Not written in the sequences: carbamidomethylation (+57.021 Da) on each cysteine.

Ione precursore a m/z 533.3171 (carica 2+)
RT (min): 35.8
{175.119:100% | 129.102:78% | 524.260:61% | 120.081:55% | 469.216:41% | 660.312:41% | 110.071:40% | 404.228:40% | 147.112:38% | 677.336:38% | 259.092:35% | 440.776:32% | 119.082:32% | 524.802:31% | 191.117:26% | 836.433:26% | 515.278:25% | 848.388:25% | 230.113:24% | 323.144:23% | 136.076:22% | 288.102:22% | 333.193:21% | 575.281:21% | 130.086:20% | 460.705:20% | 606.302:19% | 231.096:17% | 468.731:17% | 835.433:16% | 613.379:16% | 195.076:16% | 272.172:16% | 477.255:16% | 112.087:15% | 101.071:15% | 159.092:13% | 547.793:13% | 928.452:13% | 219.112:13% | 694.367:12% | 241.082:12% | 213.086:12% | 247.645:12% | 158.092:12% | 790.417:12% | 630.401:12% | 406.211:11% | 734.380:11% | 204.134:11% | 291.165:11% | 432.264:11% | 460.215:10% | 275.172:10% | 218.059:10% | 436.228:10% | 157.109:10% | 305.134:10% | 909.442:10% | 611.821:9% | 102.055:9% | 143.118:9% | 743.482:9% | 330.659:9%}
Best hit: NAHLVSLRR
Probability correct: 98%
Matched intensity: 23%
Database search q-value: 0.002
Source protein: 2-oxoglutarate dehydrogenase-like, mitochondrial (Ogdhl, E9Q7L0)
Residues: 1005-1013
Peaks accounted for:
* 175.119 = y1
* 630.401 = y5
* 743.482 = y6
* 440.776 = y7++
* 323.144 = b3
* 436.228 = b4
* 157.109 = y1-H2O
* 613.379 = y5-NH3
* 432.264 = y7-NH3++
* 305.134 = b3-H2O
* 158.092 = a2
* 524.802 = p-NH3++
* 110.071 = imm H
* 112.087 = imm R-NH3

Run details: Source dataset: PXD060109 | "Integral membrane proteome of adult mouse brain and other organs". The biological material was derived from Mus musculus. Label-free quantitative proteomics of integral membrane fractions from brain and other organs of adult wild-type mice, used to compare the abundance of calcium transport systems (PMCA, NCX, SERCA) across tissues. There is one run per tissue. Conditions of this sample: genotype: wild type; material: forebrain; extract: integral membrane fraction (carbonate-extracted); time: adult. The enzyme used for digestion was trypsin.